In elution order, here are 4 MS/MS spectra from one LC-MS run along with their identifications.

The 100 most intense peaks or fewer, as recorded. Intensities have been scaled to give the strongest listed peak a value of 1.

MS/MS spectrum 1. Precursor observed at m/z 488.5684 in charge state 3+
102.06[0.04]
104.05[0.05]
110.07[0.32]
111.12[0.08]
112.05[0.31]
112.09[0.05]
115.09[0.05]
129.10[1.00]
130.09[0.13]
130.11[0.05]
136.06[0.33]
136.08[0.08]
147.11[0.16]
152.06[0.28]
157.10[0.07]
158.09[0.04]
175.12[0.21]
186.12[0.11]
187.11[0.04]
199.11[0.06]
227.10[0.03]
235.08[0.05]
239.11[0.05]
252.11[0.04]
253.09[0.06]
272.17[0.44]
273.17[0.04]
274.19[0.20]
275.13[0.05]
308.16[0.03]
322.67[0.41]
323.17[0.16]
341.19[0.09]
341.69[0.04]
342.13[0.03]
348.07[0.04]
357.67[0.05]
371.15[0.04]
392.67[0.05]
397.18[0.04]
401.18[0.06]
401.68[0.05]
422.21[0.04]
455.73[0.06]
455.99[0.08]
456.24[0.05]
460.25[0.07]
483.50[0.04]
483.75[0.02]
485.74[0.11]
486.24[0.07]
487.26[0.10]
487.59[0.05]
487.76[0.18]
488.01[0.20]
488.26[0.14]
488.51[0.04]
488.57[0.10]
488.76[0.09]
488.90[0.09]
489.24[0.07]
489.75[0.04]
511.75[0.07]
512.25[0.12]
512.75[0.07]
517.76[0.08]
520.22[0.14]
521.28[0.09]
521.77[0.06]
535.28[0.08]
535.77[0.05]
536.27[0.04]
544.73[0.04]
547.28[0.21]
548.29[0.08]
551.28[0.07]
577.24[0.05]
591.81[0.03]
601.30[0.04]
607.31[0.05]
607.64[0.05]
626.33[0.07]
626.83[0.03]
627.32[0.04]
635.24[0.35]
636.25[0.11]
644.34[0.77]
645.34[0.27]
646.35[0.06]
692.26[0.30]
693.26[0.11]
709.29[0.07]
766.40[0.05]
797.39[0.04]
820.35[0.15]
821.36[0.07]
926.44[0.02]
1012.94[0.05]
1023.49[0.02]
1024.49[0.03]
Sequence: [+27.9949]-RYGDDGKPSGEVR
Assignment confidence: probable
Monoisotopic mass: 1462.6801 Da; Bonds covered: 8 of 12; Species: Caulobacter vibrioides; Observed mass: 1462.683 Da
Assigned peaks:
102.06: imm. E
112.09: imm. R-NH3
136.08: imm. Y
158.09: y1-NH3
175.12: y1
274.19: y2
322.67: y6 2+
323.17: y6 2+ iso1
371.15: int(PSGE)
460.25: y4
520.22: b4
547.28: y5
548.29: y5 iso1
626.33: y6-H2O
635.24: b5
636.25: b5 iso1
644.34: y6
645.34: y6 iso1
646.35: y6 iso2
692.26: b6
693.26: b6 iso1
820.35: b7
821.36: b7 iso1

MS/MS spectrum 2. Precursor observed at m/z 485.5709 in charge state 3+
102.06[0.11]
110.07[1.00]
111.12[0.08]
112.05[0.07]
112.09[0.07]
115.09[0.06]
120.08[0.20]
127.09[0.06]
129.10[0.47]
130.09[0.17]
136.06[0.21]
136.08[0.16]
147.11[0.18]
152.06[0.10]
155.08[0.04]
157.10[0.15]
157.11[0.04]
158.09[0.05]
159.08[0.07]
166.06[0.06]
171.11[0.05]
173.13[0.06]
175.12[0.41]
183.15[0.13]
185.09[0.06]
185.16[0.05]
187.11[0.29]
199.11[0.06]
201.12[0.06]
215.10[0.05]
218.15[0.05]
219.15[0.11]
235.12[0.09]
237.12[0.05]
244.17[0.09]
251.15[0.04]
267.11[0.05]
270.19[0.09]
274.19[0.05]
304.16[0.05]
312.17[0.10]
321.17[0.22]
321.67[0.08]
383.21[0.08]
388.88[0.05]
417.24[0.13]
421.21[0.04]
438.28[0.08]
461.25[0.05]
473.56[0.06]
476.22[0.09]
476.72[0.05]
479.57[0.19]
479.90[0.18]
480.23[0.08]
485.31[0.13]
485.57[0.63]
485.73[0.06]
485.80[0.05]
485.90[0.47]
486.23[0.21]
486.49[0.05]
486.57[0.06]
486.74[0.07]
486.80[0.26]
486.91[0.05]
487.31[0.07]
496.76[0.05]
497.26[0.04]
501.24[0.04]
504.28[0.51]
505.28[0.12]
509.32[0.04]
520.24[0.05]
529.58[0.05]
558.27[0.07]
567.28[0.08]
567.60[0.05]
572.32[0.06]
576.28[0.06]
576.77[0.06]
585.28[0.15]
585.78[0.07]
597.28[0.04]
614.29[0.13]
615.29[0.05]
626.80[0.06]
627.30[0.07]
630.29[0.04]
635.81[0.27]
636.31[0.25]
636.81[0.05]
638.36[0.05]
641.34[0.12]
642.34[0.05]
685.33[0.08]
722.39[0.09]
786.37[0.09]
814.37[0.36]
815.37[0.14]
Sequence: [+27.9949]-GVTGRDAEHSLER
Assignment confidence: probable
Monoisotopic mass: 1453.6910 Da; Bonds covered: 9 of 12; Species: Caulobacter vibrioides; Observed mass: 1453.691 Da
Assigned peaks:
102.06: imm. E
110.07: imm. H
112.09: imm. R-NH3
157.10: a2
157.11: y1-H2O
158.09: y1-NH3
159.08: int(TG)
173.13: int(VT-CO)
175.12: y1
185.09: b2
201.12: int(VT)
267.11: int(EH)
304.16: y2
312.17: y5-H2O 2+
321.17: y5 2+
321.67: y5 2+ iso1
417.24: y3
421.21: y7 2+
476.22: b9 2+
476.72: b9 2+ iso1
479.57: parent-H2O 3+
479.90: parent-H2O 3+ iso1
480.23: parent-H2O 3+ iso2
485.57: parent 3+
485.90: parent 3+ iso1
504.28: y4
505.28: y4 iso1
576.28: b11 2+
576.77: y10-NH3 2+
585.28: y10 2+
585.78: y10 2+ iso1
614.29: b6
615.29: b6 iso1
626.80: y11-H2O 2+
627.30: y11-H2O 2+ iso1
635.81: y11 2+
636.31: y11 2+ iso1
636.81: y11 2+ iso2
641.34: y5
642.34: y5 iso1
685.33: b7
786.37: a8
814.37: b8
815.37: b8 iso1

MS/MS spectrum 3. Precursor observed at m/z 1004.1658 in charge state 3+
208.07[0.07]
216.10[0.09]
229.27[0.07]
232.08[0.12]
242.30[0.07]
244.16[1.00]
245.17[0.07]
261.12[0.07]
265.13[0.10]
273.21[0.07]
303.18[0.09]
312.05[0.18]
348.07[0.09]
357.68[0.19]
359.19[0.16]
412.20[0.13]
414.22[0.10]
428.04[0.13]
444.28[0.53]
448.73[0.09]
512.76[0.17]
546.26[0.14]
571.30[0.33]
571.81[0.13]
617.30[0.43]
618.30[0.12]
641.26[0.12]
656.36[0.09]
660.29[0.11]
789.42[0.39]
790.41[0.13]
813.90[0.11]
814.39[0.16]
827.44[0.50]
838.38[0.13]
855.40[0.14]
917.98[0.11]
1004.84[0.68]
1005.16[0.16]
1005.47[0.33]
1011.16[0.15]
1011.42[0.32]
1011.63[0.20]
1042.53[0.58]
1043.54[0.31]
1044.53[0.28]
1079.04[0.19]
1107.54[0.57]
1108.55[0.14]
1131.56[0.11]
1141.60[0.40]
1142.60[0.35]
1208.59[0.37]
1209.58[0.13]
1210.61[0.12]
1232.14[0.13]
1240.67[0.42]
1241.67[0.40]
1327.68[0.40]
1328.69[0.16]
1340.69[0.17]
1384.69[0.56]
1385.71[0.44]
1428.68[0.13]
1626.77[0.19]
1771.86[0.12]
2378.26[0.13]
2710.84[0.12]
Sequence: REW[+31.9898]LPLSQVVSGPTGYTGFNPYAVDPK
Assignment confidence: probable
Monoisotopic mass: 3009.4872 Da; Bonds covered: 14 of 26; Species: Caulobacter vibrioides; Observed mass: 3009.476 Da
Assigned peaks:
216.10: int(SQ)
244.16: y2
245.17: y2 iso1
261.12: int(PY)
357.68: b5 2+
359.19: y3
414.22: b6 2+
448.73: b7-H2O 2+
512.76: b8-H2O 2+
546.26: int(PYAVD)
571.30: b9 2+
571.81: b9 2+ iso1
617.30: b4
618.30: b4 iso1
789.42: y7
813.90: y15 2+
827.44: b6
1042.53: b8
1043.54: b8 iso1
1044.53: b8 iso2
1107.54: y10
1108.55: y10 iso1
1141.60: b9
1142.60: b9 iso1
1208.59: y11
1240.67: b10
1241.67: b10 iso1
1327.68: b11
1328.69: b11 iso1
1384.69: b12
1428.68: y13
1626.77: y15

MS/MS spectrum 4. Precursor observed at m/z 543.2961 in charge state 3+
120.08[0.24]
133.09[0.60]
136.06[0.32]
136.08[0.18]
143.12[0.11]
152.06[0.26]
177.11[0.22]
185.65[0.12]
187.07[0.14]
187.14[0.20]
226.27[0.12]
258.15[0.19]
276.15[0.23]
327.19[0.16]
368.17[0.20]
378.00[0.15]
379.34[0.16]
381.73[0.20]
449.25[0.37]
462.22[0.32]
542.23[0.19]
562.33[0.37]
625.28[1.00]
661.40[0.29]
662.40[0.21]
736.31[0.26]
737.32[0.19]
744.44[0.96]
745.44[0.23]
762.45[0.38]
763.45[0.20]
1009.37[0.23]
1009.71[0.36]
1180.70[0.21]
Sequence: [+27.9949]-LLGHLVTLQYGEEK
Assignment confidence: probable
Monoisotopic mass: 1626.8617 Da; Bonds covered: 7 of 13; Species: Caulobacter vibrioides; Observed mass: 1626.866 Da
Assigned peaks:
136.08: imm. Y
187.07: int(GE)
258.15: y2-H2O
276.15: y2
368.17: y6-H2O 2+
381.73: b7 2+
449.25: b4
462.22: y4
562.33: b5
625.28: y5
661.40: b6
662.40: b6 iso1
736.31: y6-NH3
737.32: y6-NH3 iso1
744.44: b7-H2O
745.44: b7-H2O iso1
762.45: b7
763.45: b7 iso1

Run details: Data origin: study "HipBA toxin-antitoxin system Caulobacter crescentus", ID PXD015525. The sample derives from Caulobacter vibrioides NA1000. Cells lysed by pressure disruption, TCA/acetone protein precipitation, Lys-C/trypsin digestion, SCX fractionation, Fe-IMAC phosphopeptide enrichment; nano-LC C18 reversed phase, Q Exactive data-dependent MS/MS, positive mode. Sample conditions: strain: NA1000; material: cells; genotype: wild type; time: exponential phase; medium: PYE; extract: SCX fraction, IMAC phosphopeptide enrichment. Protein cleavage by trypsin. Which instrument and fragmentation? Q Exactive and HCD.